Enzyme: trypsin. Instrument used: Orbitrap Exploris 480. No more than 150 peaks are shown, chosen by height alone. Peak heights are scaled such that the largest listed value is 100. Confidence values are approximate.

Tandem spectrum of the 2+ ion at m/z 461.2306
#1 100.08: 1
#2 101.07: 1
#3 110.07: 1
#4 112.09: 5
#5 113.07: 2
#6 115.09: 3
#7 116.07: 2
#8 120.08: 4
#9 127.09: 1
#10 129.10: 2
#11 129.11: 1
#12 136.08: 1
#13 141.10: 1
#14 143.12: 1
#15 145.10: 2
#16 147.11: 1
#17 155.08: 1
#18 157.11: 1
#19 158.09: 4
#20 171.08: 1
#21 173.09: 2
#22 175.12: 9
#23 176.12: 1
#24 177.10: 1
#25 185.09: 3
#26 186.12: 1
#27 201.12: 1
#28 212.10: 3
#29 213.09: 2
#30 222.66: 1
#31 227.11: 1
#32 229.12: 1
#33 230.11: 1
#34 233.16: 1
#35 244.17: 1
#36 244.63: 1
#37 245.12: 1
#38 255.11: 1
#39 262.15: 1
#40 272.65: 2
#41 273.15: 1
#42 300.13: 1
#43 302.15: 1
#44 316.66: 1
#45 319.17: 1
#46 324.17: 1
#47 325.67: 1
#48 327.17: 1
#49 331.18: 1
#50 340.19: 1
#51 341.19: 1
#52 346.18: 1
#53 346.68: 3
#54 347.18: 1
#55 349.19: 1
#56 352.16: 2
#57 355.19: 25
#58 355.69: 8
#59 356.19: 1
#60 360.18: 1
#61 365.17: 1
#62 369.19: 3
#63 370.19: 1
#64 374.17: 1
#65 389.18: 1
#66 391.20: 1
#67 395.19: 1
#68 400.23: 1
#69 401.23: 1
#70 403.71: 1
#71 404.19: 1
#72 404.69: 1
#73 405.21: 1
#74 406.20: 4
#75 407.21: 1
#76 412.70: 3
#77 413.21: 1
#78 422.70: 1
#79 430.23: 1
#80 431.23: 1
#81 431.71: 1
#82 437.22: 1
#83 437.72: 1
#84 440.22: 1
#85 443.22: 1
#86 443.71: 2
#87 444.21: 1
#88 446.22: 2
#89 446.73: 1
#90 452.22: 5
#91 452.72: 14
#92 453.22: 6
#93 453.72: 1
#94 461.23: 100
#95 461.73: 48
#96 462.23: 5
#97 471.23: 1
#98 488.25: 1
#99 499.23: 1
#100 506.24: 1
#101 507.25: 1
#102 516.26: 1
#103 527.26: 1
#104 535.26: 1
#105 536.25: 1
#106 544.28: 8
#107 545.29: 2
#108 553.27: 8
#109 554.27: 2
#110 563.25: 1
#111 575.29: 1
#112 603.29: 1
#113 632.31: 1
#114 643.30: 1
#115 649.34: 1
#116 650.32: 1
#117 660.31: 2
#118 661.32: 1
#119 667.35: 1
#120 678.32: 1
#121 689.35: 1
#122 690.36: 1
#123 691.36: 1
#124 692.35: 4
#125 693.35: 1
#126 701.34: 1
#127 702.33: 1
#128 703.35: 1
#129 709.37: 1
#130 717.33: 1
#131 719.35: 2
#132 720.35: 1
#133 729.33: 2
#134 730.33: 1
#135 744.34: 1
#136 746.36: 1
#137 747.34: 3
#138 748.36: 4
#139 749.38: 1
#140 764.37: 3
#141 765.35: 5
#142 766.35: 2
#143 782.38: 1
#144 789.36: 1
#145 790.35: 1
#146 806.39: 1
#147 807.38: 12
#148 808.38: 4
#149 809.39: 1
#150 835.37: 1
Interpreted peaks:
112.09	imm(R-17)
120.08	imm(F)
129.11	imm(R)
157.11	y1-18
158.09	y1-17
175.12	y1
176.12	y1+i
185.09	a2
213.09	b2
245.12	y2-17
262.15	y2
302.15	b5^2
319.17	y3
341.19	a3
346.18	y6-18^2
346.68	y6-17^2
347.18	y6-17^2+i
352.16	b3-17
355.19	y6^2
355.69	y6^2+i
356.19	y6^2+2i
365.17	b7-18^2
369.19	b3
370.19	b3+i
389.18	y4-17
404.19	y7-17^2
404.69	y7-17^2+i
406.20	y4
407.21	y4+i
412.70	y7^2
413.21	y7^2+i
452.22	precursor-18^2
452.72	precursor-17^2
453.22	precursor-17^2+i
453.72	precursor-17^2+2i
461.23	precursor^2
461.73	precursor^2+i
462.23	precursor^2+2i
499.23	b4-17
516.26	b4
535.26	y5-18
536.25	y5-17
553.27	y5
554.27	y5+i
575.29	a5
603.29	b5
632.31	a6
660.31	b6
691.36	y6-18
692.35	y6-17
693.35	y6-17+i
719.35	a7
720.35	a7+i
729.33	b7-18
747.34	b7
806.39	y7-18
807.38	y7-17
808.38	y7-17+i
809.39	y7-17+2i
Interpretation: PDRFSGSR (0.99)
PTMs: none; Theoretical neutral mass: 920.4464 Da